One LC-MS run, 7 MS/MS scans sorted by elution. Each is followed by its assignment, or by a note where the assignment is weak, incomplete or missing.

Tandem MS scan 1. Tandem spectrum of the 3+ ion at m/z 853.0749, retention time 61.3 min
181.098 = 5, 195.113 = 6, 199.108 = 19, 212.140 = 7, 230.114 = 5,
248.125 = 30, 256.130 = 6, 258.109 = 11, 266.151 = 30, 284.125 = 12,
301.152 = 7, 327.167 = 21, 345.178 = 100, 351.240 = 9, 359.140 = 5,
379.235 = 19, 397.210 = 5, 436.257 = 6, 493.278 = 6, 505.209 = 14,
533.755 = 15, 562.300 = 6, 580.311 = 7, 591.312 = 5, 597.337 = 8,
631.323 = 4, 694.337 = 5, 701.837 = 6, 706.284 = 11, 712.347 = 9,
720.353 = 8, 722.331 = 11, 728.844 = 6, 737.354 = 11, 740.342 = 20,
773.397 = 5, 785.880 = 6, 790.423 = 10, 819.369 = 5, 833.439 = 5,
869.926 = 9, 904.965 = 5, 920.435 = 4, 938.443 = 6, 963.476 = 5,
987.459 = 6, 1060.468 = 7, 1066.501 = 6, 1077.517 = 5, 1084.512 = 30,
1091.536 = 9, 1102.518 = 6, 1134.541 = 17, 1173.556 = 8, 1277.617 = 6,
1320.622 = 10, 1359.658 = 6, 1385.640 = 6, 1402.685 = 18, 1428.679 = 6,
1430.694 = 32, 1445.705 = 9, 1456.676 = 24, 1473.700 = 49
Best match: (carb)-KELGYRPGVDDEAPPALGGSC(cam)PTQ
Confidence: doubtful
Other candidates: K(carb)ELGYRPGVDDEAPPALGGSC(cam)PTQ [doubtful]
Peak labels for the first candidate: 248.125 is y2; 345.178 is y3; 505.209 is y4; 706.284 is y7; 819.369 is y8; 987.459 is y10; 1084.512 is y11; 301.152 is b2; 790.423 is b6; 701.837 is b12²⁺; 1473.700 is b13; 737.354 is b13²⁺; 785.880 is b14²⁺; 869.926 is b16²⁺; 230.114 is y2-H2O; 327.167 is y3-H2O; 1066.501 is y11-H2O; 284.125 is b2-NH3; 397.210 is b3-NH3; 199.108 is b3-NH3²⁺; 773.397 is b6-NH3; 1385.640 is b12-NH3; 1456.676 is b13-NH3; 728.844 is b13-NH3²⁺; 1445.705 is a13; 195.113 is internal-PP; 266.151 is internal-APP; 359.140 is internal-C(cam)PT; 379.235 is internal-PPAL; 436.257 is internal-PPALG; 493.278 is internal-PPALGG

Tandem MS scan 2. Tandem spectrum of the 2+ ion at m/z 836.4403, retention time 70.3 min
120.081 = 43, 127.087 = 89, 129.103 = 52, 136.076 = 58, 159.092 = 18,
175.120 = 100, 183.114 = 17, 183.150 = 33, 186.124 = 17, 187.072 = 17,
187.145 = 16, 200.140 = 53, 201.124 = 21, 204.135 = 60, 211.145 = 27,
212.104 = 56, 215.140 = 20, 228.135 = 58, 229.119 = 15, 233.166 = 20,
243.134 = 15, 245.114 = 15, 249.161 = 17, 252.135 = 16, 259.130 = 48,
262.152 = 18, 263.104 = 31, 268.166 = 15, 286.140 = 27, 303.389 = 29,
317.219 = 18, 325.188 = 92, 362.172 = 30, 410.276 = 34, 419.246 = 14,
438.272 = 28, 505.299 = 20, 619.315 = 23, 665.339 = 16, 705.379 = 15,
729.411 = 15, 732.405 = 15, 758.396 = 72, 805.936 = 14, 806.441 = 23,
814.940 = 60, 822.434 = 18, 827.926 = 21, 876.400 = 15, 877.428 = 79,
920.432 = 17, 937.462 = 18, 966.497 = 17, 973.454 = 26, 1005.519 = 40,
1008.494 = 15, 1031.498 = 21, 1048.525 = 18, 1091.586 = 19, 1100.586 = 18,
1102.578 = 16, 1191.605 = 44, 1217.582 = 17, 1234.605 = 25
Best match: IPNIWK(carb)GDAESTIGK
Confidence: fairly confident
Molecular formula: C74H118N20O24
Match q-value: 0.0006
Source protein: Elongation factor 2 (fusA, Q6LXI2)
Taxon: Methanococcus maripaludis
Peak labels: 204.135 is y2; 317.219 is y3; 505.299 is y5; 705.379 is y7; 877.428 is y9; 1048.525 is y10; 1234.605 is y11; 211.145 is b2; 325.188 is b3; 438.272 is b4; 129.103 is y1-H2O; 186.124 is y2-H2O; 1031.498 is y10-NH3; 1217.582 is y11-NH3; 665.339 is y12-H2O²⁺; 183.150 is a2; 410.276 is a4; 827.926 is parent-NH3²⁺; 159.092 is imm W

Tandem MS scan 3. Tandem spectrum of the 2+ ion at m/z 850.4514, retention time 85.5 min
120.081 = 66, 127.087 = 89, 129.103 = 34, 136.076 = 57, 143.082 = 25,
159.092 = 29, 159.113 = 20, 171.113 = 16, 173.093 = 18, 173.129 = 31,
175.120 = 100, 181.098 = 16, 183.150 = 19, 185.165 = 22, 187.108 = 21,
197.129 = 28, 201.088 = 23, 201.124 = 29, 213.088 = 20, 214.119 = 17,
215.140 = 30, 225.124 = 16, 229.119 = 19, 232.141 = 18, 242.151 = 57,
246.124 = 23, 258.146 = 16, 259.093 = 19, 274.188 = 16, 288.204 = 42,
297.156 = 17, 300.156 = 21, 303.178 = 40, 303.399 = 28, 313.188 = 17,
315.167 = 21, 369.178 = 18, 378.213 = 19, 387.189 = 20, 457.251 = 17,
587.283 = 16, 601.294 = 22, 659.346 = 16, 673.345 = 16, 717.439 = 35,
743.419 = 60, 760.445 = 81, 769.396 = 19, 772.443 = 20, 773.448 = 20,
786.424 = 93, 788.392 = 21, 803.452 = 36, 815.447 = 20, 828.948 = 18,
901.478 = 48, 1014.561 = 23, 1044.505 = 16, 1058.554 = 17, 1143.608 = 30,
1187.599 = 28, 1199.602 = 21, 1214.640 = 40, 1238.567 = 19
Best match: SVAEVAEILEQQDIR
Confidence: confident
Molecular formula: C72H122N20O27
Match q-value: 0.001
Peak labels: 175.120 is y1; 288.204 is y2; 659.346 is y5; 788.392 is y6; 901.478 is y7; 1014.561 is y8; 1143.608 is y9; 1214.640 is y10; 187.108 is b2; 258.146 is b3; 387.189 is b4; 369.178 is b4-H2O; 159.113 is a2; 300.156 is internal-VAE

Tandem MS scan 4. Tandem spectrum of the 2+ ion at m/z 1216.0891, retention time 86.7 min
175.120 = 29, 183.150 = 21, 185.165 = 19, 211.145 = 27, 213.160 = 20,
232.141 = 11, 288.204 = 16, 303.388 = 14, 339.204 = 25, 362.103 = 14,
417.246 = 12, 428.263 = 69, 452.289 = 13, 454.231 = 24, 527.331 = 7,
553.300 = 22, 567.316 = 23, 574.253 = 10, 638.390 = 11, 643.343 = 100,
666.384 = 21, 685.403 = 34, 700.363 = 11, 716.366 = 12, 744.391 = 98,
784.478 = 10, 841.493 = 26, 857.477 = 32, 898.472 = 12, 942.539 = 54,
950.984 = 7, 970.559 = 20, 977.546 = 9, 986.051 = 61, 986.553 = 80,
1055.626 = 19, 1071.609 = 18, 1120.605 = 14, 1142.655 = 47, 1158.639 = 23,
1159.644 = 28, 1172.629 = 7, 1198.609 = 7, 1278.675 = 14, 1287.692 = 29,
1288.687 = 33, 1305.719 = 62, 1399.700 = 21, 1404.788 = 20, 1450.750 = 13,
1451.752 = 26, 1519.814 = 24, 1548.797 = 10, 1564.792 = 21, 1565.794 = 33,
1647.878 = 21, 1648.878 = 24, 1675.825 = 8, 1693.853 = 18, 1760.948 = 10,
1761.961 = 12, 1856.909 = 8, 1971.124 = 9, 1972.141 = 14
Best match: IVMDDYQNYESTLITPEELR with an M+2 precursor
Confidence: tentative
Other candidates: IVMDDYQNYESTLLTPEELR with an M+2 precursor [tentative]
Peak labels for the first candidate: 175.120 is y1; 288.204 is y2; 417.246 is y3; 643.343 is y5; 744.391 is y6; 857.477 is y7; 970.559 is y8; 1071.609 is y9; 1158.639 is y10; 1287.692 is y11; 1450.750 is y12; 1564.792 is y13; 213.160 is b2; 574.253 is b5; 1675.825 is y14-NH3; 185.165 is a2; 362.103 is internal-MDD; 1159.644 is y10 iso1; 1288.687 is y11 iso1; 1451.752 is y12 iso1; 1565.794 is y13 iso1

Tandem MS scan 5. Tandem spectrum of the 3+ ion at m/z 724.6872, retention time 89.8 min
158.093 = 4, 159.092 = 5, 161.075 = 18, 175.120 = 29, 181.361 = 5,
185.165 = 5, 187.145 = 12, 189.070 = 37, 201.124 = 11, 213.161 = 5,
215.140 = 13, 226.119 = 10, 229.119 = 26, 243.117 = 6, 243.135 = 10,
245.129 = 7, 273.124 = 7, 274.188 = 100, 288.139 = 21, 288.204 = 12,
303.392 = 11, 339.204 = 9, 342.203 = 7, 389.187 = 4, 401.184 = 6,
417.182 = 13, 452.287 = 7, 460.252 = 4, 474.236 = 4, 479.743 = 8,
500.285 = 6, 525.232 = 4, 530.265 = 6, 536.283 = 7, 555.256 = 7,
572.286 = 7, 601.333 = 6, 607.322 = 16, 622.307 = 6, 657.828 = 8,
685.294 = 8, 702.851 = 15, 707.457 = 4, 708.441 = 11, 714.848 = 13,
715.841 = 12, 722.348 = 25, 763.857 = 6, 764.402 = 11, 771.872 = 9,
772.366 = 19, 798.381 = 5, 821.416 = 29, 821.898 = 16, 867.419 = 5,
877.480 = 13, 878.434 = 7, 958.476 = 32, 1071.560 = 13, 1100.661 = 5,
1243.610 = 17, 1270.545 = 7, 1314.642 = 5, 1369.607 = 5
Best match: GMVELVN(deam)NAGDIHVDFADVR
Confidence: fairly confident
Other candidates: GMVELVNN(deam)AGDIHVDFADVR [doubtful]
Molecular formula: C93H146N26O32S
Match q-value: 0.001
Peak labels for the first candidate: 175.120 is y1; 274.188 is y2; 460.252 is y4; 607.322 is y5; 722.348 is y6; 821.416 is y7; 958.476 is y8; 479.743 is y8²⁺; 1071.560 is y9; 536.283 is y9²⁺; 1243.610 is y11; 622.307 is y11²⁺; 1314.642 is y12; 657.828 is y12²⁺; 714.848 is y13²⁺; 772.366 is y14²⁺; 821.898 is y15²⁺; 878.434 is y16²⁺; 189.070 is b2; 288.139 is b3; 417.182 is b4; 530.265 is b5; 158.093 is y1-NH3; 161.075 is a2; 389.187 is a4; 185.165 is internal-LV-CO; 201.124 is internal-VE-CO; 213.161 is internal-LV; 215.140 is internal-EL-CO; 229.119 is internal-VE; 243.135 is internal-EL; 342.203 is internal-VEL

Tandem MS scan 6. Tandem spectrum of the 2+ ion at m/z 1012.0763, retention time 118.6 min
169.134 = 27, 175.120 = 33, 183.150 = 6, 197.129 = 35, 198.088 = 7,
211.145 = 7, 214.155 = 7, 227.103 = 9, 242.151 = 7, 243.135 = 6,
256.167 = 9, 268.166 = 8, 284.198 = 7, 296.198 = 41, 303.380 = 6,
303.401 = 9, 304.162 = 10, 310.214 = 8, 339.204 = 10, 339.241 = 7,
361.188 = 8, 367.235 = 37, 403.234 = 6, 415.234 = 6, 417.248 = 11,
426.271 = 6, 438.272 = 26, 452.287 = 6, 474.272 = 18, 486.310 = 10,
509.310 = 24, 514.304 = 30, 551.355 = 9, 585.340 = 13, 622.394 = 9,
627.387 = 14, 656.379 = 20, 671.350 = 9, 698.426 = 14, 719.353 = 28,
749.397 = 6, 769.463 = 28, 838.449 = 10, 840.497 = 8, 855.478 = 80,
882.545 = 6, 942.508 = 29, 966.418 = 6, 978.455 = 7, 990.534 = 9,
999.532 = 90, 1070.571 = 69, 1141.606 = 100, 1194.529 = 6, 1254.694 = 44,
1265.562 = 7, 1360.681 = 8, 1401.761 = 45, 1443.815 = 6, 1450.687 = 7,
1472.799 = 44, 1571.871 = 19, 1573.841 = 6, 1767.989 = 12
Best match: AAIPVVAFIAAGSPPMILER
Confidence: confident
Molecular formula: C94H155N23O24S
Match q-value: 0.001
Source protein: 5,10-methylenetetrahydromethanopterin reductase (mer, A0A7J9P8K4)
Taxon: Methanococcus maripaludis
Peak labels: 175.120 is y1; 304.162 is y2; 417.248 is y3; 855.478 is y7; 942.508 is y8; 999.532 is y9; 1070.571 is y10; 1141.606 is y11; 1254.694 is y12; 1401.761 is y13; 1472.799 is y14; 1571.871 is y15; 1767.989 is y17; 256.167 is b3; 452.287 is b5; 551.355 is b6; 622.394 is b7; 769.463 is b8; 882.545 is b9; 838.449 is y7-NH3; 169.134 is internal-PV-CO; 183.150 is internal-IP-CO; 197.129 is internal-PV; 211.145 is internal-IP; 243.135 is internal-LE; 296.198 is internal-PVV; 310.214 is internal-IPV; 367.235 is internal-PVVA; 403.234 is internal-AFIA; 514.304 is internal-PVVAF; 627.387 is internal-PVVAFI

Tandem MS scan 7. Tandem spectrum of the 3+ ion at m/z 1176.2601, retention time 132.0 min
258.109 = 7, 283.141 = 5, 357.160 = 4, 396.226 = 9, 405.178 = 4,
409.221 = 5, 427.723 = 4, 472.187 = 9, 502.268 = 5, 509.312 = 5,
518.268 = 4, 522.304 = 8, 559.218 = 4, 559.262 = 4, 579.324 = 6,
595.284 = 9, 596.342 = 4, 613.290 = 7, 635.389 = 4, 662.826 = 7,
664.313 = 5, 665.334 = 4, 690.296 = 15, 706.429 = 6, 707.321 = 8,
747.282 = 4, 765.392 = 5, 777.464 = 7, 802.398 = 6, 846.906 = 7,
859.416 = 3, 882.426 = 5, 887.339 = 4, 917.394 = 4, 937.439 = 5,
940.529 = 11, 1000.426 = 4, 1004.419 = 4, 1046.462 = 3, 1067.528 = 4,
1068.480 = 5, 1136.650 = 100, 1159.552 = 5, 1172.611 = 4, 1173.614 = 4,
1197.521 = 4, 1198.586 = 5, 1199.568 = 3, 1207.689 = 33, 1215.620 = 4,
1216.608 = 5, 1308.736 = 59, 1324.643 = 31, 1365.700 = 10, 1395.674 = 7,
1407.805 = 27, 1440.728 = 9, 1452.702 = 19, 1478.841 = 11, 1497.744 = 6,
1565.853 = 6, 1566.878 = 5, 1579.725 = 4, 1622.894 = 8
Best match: GEAFK(carb)MPANLISPVC(cam)DMGSAVTAPVYAAILAYR
Confidence: fairly confident
Molecular formula: C157H248N40O46S3
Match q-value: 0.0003
Source protein: 5,10-methenyltetrahydromethanopterin hydrogenase (hmd, Q6M0Z1)
Taxon: Methanococcus maripaludis
Peak labels: 409.221 is y3; 522.304 is y4; 635.389 is y5; 706.429 is y6; 777.464 is y7; 940.529 is y8; 1136.650 is y10; 1207.689 is y11; 1308.736 is y12; 1407.805 is y13; 1478.841 is y14; 1622.894 is y16; 258.109 is b3; 405.178 is b4; 707.321 is b6; 1215.620 is b11; 690.296 is b6-NH3; 1198.586 is b11-NH3; 283.141 is internal-PAN; 357.160 is internal-PVC(cam); 396.226 is internal-PANL; 472.187 is internal-PVC(cam)D; 502.268 is internal-PVYAA; 509.312 is internal-PANLI; 596.342 is internal-PANLIS

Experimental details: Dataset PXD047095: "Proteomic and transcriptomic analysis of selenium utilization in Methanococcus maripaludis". Species of origin: Methanococcus maripaludis. The study asks which genes and proteins of the methanogenic archaeon Methanococcus maripaludis respond to selenium supply. Five replicate cultures grown with selenite (culture 0) were serially passaged eight times in selenium-free medium (cultures 1 to 8), and the proteome and transcriptome of selenium-adequate and selenium-depleted cells were compared. Selenium sources and putative transporter mutants were further tested with a reporter strain. Recorded for this sample: strain: JJ (DSM 2067); genome: CP026606; material: cells; medium: McSe medium. Digestion of the proteins employed trypsin. The spectra come from Q Exactive, and fragmentation was by HCD.